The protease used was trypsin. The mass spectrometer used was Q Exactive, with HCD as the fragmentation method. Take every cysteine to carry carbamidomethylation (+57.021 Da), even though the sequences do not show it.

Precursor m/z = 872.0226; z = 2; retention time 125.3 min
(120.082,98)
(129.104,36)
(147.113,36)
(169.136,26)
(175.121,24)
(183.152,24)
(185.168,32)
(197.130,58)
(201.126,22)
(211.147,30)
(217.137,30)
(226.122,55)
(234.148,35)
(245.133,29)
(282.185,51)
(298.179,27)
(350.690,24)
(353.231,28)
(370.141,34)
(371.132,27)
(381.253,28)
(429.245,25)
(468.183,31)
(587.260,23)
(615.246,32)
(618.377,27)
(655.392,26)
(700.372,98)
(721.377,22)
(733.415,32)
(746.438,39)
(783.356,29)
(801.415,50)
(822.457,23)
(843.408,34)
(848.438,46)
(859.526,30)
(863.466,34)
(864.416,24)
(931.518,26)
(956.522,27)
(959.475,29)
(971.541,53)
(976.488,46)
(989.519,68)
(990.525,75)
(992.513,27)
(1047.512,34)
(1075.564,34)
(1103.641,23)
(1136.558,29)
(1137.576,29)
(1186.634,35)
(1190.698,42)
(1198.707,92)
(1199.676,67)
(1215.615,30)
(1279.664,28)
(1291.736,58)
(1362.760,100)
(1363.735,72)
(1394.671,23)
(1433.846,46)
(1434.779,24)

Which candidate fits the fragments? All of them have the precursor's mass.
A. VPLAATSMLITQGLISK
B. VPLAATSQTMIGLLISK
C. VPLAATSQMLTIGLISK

Select A (VPLAATSMLITQGLISK). How many b and y ions does each candidate match? 10 for A, 8 for B and 8 for C.

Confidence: secure, 99%
Ions assigned: y1-H2O 129.104, y1 147.113, a2 169.136, b2 197.130, y2 234.148, b4 381.253, y7 746.438, y8 859.526, y10 1103.641, y11 1190.698, y12 1291.736, y13 1362.760